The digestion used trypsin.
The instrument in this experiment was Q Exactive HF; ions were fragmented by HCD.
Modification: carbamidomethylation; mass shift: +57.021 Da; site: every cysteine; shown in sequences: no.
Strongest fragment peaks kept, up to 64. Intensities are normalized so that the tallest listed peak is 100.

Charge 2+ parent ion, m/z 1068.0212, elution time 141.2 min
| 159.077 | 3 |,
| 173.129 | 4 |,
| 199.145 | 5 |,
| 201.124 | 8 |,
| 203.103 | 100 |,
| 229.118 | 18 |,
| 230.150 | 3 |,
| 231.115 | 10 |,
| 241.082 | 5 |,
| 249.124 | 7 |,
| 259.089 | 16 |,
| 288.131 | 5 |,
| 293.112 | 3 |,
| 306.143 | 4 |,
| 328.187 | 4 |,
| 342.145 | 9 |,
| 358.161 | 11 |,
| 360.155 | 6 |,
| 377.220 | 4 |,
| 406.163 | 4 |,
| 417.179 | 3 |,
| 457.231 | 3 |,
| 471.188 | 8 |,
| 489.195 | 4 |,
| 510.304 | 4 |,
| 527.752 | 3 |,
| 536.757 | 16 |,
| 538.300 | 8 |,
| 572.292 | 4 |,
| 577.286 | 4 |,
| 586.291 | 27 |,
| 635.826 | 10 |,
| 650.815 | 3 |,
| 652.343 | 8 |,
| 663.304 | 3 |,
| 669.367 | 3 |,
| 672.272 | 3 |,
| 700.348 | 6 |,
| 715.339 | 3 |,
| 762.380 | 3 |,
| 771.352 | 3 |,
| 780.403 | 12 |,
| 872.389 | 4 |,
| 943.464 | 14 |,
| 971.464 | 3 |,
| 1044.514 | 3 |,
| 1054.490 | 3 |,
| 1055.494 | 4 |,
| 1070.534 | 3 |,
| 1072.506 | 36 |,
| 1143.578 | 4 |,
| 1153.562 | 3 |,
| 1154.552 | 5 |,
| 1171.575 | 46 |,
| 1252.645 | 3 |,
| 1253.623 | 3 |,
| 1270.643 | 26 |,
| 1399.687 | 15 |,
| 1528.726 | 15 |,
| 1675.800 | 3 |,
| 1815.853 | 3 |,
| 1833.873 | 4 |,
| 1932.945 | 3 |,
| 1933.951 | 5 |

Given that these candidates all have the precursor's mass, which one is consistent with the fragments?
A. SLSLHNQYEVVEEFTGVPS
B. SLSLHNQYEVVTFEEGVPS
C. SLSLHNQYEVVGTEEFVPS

SLSLHNQYEVVEEFTGVPS, labeled A. The counts of b and y ions that match are 18 for A, 14 for B and 14 for C.

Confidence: confident
Peaks accounted for: y2 (203.103), b2 (201.124), b5 (538.300), b6 (652.343), b7 (780.403), b8 (943.464), b9 (1072.506), b9(2+) (536.757), b10 (1171.575), b10(2+) (586.291), b11 (1270.643), b11(2+) (635.826), b12 (1399.687), b12(2+) (700.348), b13 (1528.726), b14 (1675.800), b16 (1833.873), b17 (1932.945), b9-18 (1054.490), b9-18(2+) (527.752), b10-18 (1153.562), b10-17 (1154.552), b10-18(2+) (577.286), b11-18 (1252.645), b11-17 (1253.623), b16-18 (1815.853), a2 (173.129), a5 (510.304), a9 (1044.514), a10 (1143.578), int TG (159.077), int VV (199.145), int EV (229.118), int FT-18 (231.115), int FT (249.124), int YE (293.112), int FTG (306.143), int EVV (328.187), int VEE (358.161), int EEF (406.163), int EVVE (457.231), b17 iso1 (1933.951)